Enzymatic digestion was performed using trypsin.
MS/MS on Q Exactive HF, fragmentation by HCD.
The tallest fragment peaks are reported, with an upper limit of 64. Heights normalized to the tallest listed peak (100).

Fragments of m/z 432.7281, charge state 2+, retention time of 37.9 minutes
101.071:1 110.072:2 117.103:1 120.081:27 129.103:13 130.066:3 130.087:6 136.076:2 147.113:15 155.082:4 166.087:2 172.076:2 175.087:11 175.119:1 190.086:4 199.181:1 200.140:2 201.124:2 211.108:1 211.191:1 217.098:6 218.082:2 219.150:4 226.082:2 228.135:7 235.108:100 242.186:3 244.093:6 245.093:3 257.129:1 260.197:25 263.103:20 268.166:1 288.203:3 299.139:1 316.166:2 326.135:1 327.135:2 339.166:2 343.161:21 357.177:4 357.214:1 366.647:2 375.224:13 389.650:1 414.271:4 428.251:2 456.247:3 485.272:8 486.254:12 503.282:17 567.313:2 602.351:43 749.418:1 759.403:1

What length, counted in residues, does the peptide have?
Its length is 7 residues.

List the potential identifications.
DFVQDLK - high, 99%

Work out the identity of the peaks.
y1: 147.113
y2: 260.197
y3: 375.224
y4: 503.282
y5: 602.351
y6: 749.418
b2: 263.103
y1-H2O: 129.103
y1-NH3: 130.087
y2-H2O: 242.186
y3-H2O: 357.214
y4-H2O: 485.272
y4-NH3: 486.254
b2-H2O: 245.093
a2: 235.108
int(VQ-CO): 200.140
int(VQ): 228.135
int(QD): 244.093
int(VQD): 343.161
int(QDL): 357.177
int(VQDL): 456.247
imm. Q: 101.071
imm. F: 120.081